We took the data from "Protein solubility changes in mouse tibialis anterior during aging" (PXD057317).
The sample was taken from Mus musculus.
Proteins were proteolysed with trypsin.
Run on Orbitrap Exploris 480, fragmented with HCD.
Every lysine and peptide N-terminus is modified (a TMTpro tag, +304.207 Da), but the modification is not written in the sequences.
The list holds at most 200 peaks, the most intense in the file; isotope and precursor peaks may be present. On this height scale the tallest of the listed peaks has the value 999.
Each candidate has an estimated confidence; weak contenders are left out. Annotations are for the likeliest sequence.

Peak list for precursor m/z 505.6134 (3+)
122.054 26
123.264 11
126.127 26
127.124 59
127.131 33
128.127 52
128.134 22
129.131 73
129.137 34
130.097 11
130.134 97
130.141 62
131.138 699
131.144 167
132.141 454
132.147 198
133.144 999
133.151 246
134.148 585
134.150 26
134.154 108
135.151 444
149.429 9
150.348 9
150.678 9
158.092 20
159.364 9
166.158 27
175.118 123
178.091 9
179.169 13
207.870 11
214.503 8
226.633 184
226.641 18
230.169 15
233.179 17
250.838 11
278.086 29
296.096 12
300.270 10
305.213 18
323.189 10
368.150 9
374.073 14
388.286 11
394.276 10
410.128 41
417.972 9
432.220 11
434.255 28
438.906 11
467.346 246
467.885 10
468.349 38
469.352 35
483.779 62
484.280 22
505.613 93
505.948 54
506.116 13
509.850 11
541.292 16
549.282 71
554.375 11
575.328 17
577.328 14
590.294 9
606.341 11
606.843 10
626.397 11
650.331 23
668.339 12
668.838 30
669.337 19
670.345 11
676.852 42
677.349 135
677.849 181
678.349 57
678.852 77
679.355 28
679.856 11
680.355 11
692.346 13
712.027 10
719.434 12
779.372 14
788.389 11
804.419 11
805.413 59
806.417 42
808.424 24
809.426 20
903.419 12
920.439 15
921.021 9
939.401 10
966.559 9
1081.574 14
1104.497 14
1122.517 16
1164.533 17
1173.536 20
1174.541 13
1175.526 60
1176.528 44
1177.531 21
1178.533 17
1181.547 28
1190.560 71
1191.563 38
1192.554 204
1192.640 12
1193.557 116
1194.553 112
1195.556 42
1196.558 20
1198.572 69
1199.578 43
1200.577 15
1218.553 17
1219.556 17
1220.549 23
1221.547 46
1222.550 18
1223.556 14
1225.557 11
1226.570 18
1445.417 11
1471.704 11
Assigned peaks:
y(1)+ +R 175.118
y(5)+ 966.559
y(5)++ 483.779
y(6)+ +D 1081.574
y(6)++ 541.292
b(1)+ +E 434.255
b(2)+ +D 549.282
b(3)+ +T 650.331
b(4)+ +E 779.372
b(5)++ +K 606.341
y(1)-NH3+ 158.092
y(3)-NH3+ 719.434
prec+++ 505.613
whole tag 305.213
reporter ion 126.127
reporter ion 127.124
reporter ion 127.131
reporter ion 128.127
reporter ion 128.134
reporter ion 129.131
reporter ion 129.137
reporter ion 130.134
reporter ion 130.141
reporter ion 131.138
reporter ion 131.144
reporter ion 132.141
reporter ion 132.147
reporter ion 133.144
reporter ion 133.151
reporter ion 134.148
reporter ion 134.150
reporter ion 134.154
reporter ion 135.151
y(5)++ isotope 484.280
prec+++ isotope 505.948
b(5)++ isotope 606.843
Best hit: EDTEKER
Certainty: confident, 99%
Modifications: only the fixed ones | Formula: C51[13C]14H109N13[15N]4O23 | Error: -3.3 ppm | Matched intensity: 62% | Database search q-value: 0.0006 | Measured neutral mass: 1513.818 Da | Residues the ladder does not order: none